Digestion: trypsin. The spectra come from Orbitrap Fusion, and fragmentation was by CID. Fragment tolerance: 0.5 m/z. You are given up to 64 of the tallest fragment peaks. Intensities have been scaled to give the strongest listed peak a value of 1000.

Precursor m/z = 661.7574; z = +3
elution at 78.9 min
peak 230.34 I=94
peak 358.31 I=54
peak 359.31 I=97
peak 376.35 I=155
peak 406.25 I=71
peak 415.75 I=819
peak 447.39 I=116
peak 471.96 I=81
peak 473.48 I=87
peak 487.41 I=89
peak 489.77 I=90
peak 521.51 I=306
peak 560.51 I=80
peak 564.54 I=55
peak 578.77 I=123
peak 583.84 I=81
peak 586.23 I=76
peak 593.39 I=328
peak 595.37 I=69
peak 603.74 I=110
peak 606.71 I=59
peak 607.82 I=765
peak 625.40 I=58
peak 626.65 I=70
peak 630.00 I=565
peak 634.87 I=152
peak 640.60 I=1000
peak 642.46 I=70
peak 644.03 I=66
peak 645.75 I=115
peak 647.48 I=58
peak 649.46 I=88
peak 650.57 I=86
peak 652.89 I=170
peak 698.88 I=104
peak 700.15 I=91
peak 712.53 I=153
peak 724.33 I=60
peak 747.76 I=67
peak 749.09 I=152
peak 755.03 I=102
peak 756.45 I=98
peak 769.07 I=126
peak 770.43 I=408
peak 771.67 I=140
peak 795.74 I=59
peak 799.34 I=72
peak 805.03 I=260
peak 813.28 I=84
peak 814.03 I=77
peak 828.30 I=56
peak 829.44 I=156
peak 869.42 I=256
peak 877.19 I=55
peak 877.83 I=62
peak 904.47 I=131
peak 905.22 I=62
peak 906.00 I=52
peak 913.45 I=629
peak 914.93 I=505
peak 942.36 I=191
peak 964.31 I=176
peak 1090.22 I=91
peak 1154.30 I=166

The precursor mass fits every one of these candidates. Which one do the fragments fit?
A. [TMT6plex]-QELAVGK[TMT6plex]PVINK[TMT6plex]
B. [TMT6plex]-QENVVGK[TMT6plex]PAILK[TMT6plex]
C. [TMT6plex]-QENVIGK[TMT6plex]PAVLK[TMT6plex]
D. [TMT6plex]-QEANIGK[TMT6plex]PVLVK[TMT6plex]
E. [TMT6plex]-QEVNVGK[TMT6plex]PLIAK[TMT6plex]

E
Match counts for b and y ions: 11 for A, 14 for B, 12 for C, 7 for D and 17 for E.

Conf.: confident, 99%
Fragment matches: 607.82 b7++, 770.43 y5, 593.39 y7++, 376.35 y1, 712.53 b9++, 749.09 y10++, 769.07 b10++, 447.39 y2, 359.31 y1-NH3, 487.41 b2, 560.51 y3, 586.23 b3, 799.34 b5, 642.46 y8++, 795.74 b11-H2O++, 564.54 y6++